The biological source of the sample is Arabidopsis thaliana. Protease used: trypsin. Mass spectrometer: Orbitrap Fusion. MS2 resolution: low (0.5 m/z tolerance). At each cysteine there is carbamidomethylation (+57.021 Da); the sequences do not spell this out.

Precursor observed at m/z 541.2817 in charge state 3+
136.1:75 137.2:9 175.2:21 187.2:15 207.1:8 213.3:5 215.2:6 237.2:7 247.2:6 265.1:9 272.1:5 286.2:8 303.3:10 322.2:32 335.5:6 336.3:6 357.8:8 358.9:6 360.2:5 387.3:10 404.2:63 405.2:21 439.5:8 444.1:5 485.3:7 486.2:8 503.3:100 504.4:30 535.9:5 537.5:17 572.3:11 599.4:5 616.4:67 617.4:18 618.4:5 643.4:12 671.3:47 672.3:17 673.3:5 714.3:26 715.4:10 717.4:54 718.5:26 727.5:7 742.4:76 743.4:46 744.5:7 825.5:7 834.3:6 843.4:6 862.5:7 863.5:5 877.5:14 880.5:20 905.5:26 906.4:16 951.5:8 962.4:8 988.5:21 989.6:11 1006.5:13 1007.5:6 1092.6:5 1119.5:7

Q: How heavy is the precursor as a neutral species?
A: By the relation M = (m/z − 1.00728) × 3, M is 1620.823 Da.

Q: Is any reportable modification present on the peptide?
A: Modifications to report: none.

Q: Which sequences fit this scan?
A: AGDRDGVAYTLVTQR
Match confidence: 98%

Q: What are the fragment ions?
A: 175.2 = y1, 303.3 = y2, 404.2 = y3, 503.3 = y4, 616.4 = y5, 717.4 = y6, 880.5 = y7, 951.5 = y8, 572.3 = b6, 671.3 = b7, 336.3 = b7++, 742.4 = b8, 905.5 = b9, 1006.5 = b10, 1119.5 = b11, 286.2 = y2-NH3, 387.3 = y3-NH3, 485.3 = y4-H2O, 486.2 = y4-NH3, 599.4 = y5-NH3, 862.5 = y7-H2O, 988.5 = b10-H2O, 136.1 = imm Y, 405.2 = y3 M+1, 504.4 = y4 M+1, 617.4 = y5 M+1, 672.3 = b7 M+1, 718.5 = y6 M+1, 743.4 = b8 M+1, 906.4 = b9 M+1, 989.6 = b10-H2O M+1, 1007.5 = b10 M+1

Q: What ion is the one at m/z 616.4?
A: The signal at m/z 616.4 corresponds to y5, namely the last 5 residues (LVTQR), charge 1+.

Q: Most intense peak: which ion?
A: The signal at m/z 503.3 corresponds to y4, namely the last 4 residues (VTQR), charge 1+.

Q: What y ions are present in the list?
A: y1, y2, y3, y4, y5, y6, y7 and y8.